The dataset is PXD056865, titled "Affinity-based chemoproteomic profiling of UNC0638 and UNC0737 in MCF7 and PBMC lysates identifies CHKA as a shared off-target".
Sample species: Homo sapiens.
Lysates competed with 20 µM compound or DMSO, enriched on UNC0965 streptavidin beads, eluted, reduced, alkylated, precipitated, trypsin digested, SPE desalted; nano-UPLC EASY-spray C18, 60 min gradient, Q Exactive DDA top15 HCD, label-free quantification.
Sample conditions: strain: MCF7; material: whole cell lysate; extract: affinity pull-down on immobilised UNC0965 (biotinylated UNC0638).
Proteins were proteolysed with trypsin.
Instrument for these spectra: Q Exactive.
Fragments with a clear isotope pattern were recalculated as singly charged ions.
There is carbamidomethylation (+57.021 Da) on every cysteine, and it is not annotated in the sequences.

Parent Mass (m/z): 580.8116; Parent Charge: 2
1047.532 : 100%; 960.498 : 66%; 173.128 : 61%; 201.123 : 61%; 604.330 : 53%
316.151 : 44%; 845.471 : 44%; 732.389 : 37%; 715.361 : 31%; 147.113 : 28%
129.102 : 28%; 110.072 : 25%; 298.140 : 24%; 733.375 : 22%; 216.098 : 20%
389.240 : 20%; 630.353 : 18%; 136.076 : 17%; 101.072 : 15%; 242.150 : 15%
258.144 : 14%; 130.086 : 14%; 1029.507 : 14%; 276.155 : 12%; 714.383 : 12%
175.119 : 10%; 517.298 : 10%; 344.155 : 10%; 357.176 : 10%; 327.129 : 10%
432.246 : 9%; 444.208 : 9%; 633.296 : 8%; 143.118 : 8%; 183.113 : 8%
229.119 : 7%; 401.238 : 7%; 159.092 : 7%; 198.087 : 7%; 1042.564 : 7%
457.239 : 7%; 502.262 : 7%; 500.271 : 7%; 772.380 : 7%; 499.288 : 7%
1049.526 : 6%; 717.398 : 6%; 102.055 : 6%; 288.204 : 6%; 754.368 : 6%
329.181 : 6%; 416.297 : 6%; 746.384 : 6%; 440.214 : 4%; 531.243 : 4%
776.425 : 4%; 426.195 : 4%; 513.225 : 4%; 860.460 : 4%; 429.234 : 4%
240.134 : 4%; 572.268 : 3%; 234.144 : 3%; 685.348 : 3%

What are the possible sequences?
ISDIQSQLEK - 0.99

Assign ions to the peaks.
y1+	147.11
y2+	276.16
y3+	389.24
y4+	517.30
y5+	604.33
y6+	732.39
y7+	845.47
y8+	960.50
y9+	1047.53
b2+	201.12
b3+	316.15
b4+	429.23
b7+	772.38
y1-H2O+	129.10
y1-NH3+	130.09
y2-H2O+	258.14
y4-H2O+	499.29
y4-NH3+	500.27
y6-H2O+	714.38
y6-NH3+	715.36
b2-H2O+	183.11
b3-H2O+	298.14
b7-H2O+	754.37
a2+	173.13
a4+	401.24
internal QS-H2O	198.09
internal QS	216.10
internal DI	229.12
internal IQ	242.15
internal IQS	329.18
internal QSQ	344.16
internal DIQ	357.18
internal SDIQ	444.21
internal IQSQ	457.24
imm(Q)	101.07
imm(E)	102.06

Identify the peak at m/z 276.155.
m/z: 276.155 | Ion: y2+ | Description: the last 2 residues (EK), charge 1+